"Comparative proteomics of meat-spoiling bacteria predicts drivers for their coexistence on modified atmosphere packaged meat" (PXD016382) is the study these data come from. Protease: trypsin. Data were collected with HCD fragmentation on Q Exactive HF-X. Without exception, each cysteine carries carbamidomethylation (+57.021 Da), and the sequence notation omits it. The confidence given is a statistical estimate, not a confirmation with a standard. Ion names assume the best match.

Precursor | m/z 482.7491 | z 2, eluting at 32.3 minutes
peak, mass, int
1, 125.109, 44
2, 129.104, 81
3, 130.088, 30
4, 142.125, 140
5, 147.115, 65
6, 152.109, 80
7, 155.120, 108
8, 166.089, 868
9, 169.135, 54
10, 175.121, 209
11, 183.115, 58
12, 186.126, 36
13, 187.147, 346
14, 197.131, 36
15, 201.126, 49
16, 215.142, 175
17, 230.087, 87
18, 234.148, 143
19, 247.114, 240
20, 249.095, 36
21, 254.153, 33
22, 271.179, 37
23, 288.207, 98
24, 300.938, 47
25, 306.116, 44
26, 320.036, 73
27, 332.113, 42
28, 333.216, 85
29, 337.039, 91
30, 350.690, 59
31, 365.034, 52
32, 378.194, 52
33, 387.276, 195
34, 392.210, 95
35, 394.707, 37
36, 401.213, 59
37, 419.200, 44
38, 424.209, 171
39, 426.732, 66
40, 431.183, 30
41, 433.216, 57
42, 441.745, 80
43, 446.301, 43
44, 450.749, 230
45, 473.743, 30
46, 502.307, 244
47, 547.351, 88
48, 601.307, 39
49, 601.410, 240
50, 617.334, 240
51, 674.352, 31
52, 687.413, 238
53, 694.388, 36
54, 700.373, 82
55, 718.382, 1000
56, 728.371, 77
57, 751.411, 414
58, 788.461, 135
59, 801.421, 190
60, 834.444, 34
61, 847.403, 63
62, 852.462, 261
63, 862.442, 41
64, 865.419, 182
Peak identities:
y1+ 175.121
b2-CH4SO+ 183.115
b2+ 247.114
y2-NH3+ 271.179
y2+ 288.207
int. TDD 332.113
y6-H2O++ 350.690
y3+ 387.276
y7-CH4SO++ 401.213
y7-H2O++ 424.209
int. TDDV 431.183
y7++ 433.216
precursor-CH4SO++ 450.749
precursor-H2O++ 473.743
y4+ 502.307
y5+ 617.334
y6-H2O+ 700.373
y6+ 718.382
y7-CH4SO+ 801.421
y7-H2O+ 847.403
y7+ 865.419
Shortlist:
* VM[+15.9949]TDDVIR: 99%
Formula: C39H69N11O15S
Explained intensity: 42%
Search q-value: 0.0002
Apparently also in the isolation window: LTGM[+15.9949]TLVSK (2+), giving y1+ 147.115, b2+ 215.142, y2+ 234.148, y3+ 333.216, b4+ 419.200, y4+ 446.301, y5+ 547.351, y6+ 694.388, y7+ 751.411, y8+ 852.462